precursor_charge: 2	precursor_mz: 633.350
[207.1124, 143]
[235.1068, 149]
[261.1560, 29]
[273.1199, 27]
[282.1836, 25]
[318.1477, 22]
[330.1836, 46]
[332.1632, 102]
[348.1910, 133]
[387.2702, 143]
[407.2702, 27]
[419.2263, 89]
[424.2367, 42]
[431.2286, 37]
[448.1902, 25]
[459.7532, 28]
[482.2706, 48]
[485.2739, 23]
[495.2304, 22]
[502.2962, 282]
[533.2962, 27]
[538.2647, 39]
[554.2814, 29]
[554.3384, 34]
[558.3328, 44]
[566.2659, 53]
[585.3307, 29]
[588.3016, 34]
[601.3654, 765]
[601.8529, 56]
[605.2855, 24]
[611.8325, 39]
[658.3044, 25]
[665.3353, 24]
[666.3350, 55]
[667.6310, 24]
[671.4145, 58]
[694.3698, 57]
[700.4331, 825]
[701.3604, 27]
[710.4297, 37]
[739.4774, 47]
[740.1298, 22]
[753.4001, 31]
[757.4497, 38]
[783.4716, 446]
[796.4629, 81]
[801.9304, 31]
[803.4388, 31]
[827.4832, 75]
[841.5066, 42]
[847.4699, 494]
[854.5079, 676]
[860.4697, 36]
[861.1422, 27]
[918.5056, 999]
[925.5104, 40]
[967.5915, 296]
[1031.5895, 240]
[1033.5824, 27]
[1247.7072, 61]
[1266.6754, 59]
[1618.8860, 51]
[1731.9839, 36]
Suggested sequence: SFLAM(ox)VVDIVR
ID confidence: very strong
Elemental formula: C57H96N14O16S
Share of listed intensity explained: 80%
Backbone bonds with an ion: 7 of 10
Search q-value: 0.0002
Protein's organism: Mus musculus
Neutral mass: 1264.685 Da
Order not fixed by the main ion series: S1-F2, I9-R11
Interpreted peaks: 387.2702 y3 +IVR, 502.2962 y4 +D, 601.3654 y5 +V, 700.4331 y6 +V, 847.4699 y7 +M(ox), 424.2367 y7^2, 918.5056 y8 +A, 459.7532 y8^2, 1031.5895 y9 +L, 235.1068 b2 +SF, 348.1910 b3 +L, 419.2263 b4 +A, 566.2659 b5 +M(ox), 665.3353 b6 +V, 485.2739 y4-17, 783.4716 y7-64, 854.5079 y8-64, 967.5915 y9-64, 330.1836 b3-18, 207.1124 a2, 538.2647 a5, 318.1477 int(AM(ox)V), 332.1632 int(LAM(ox)), 431.2286 int(LAM(ox)V)

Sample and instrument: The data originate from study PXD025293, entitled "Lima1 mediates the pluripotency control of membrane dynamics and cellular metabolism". The biological source of the sample is Mus musculus. The sample: treatment: proximity-dependent biotinylation of Lima1 interactors; extract: anti-biotin antibody enrichment of biotinylated peptides. enzyme=trypsin. Acquired on timsTOF Pro. Fragments with a clear isotope pattern were recalculated as singly charged ions.